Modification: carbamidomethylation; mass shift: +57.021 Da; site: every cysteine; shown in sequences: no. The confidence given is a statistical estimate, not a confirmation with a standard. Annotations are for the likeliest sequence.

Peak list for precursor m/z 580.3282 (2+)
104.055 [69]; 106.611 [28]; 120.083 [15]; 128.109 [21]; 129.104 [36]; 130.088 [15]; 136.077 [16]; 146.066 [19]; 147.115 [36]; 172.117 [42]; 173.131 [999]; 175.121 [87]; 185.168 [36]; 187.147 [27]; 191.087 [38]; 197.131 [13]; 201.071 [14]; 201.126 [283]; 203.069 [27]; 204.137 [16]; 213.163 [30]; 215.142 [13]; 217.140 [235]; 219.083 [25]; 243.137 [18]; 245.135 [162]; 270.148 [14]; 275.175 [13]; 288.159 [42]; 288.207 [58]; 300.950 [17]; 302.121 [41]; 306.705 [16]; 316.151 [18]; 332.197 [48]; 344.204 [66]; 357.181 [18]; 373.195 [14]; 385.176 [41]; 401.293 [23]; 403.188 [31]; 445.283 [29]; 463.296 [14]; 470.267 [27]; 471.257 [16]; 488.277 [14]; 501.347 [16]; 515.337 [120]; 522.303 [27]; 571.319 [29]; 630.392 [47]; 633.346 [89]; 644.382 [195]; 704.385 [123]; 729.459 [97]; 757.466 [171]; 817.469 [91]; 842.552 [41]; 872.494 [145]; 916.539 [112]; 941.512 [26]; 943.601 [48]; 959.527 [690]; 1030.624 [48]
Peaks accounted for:
mz,ion
175.121,y1 +R
288.207,y2 +I
401.293,y3 +I
515.337,y4 +N
644.382,y5 +E
757.466,y6 +L
872.494,y7 +D
959.527,y8 +S
201.126,b2 +SL
288.159,b3 +S
403.188,b4 +D
941.512,y8-H2O
270.148,b3-H2O
385.176,b4-H2O
173.131,a2
571.319,prec-H2O 2+
203.069,internal SD
215.142,internal LE-CO
243.137,internal LE
357.181,internal LEN
470.267,internal LENI
Peptide: SLSDLENIIR
Match confidence: 0.99
Modifications: none | Elemental formula: C49H86N14O18 | Precursor error: +15.0 ppm | Matched intensity: 61% | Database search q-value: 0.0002 | Stretches of unproven order: S1-L2

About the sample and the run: Recorded for this sample: material: bacterial cells; medium: meat simulation medium; time: exponential growth phase. The digestion used trypsin. Instrument = Q Exactive HF-X; fragmentation = HCD.